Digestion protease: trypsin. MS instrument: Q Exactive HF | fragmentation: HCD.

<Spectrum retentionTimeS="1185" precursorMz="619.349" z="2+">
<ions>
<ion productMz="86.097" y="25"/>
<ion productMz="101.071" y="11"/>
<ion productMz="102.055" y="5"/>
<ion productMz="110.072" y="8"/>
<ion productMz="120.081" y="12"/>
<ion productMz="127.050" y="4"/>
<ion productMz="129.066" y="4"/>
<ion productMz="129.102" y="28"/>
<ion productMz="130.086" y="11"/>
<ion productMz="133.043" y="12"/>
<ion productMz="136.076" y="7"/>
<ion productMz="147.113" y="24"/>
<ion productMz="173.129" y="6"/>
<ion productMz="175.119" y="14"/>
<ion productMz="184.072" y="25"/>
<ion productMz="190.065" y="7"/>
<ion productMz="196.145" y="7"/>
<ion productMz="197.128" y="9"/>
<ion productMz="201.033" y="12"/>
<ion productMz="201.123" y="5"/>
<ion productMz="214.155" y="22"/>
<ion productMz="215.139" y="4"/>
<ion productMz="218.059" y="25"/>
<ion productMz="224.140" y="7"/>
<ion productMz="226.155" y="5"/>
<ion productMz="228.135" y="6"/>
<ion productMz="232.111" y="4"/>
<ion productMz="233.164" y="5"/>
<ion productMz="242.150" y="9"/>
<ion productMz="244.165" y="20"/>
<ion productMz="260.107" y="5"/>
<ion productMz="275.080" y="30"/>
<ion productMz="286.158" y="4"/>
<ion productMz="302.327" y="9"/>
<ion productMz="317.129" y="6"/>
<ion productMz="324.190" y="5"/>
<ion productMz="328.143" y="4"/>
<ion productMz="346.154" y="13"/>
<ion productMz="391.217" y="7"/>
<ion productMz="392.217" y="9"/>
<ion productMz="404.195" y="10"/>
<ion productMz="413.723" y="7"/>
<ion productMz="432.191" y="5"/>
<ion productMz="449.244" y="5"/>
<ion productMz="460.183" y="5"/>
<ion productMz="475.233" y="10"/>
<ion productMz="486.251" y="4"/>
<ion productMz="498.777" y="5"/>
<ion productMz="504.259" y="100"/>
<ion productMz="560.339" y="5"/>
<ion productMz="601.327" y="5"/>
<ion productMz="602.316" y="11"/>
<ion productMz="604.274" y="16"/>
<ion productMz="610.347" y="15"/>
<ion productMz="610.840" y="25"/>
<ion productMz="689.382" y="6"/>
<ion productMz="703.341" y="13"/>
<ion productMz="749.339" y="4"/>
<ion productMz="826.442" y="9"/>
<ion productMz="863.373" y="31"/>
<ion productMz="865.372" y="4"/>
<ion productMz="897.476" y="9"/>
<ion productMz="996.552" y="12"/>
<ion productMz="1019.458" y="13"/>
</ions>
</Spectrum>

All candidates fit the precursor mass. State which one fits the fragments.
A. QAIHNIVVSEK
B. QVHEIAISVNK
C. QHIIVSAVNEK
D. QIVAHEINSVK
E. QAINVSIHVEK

Answer: D
b and y ion matches: 1 for A, 3 for B, 1 for C, 10 for D and 1 for E.

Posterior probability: 99%
Interpreted peaks: immonium L/I 86.097, a1 101.071, immonium E 102.055, immonium H 110.072, y1-H2O 129.102, y1-NH3 130.086, y1 147.113, a2 214.155, b2-H2O 224.140, b2 242.150, b3-NH3 324.190, y7²⁺ 413.723, y8²⁺ 449.244, y9²⁺ 498.777, y5 560.339, precursor-H2O²⁺ 610.347, precursor-NH3²⁺ 610.840, y6 689.382, y7 826.442, y8 897.476, y9 996.552
Looks chimeric with: GC[+57.0215]GVC[+57.0215]VEAC[+57.0215]PK/2 at m/z 618.76, with b2 218.059, y2 244.165, b3 275.080, y3 404.195, y4 475.233, y5 604.274, y6 703.341, y7 863.373, y9 1019.458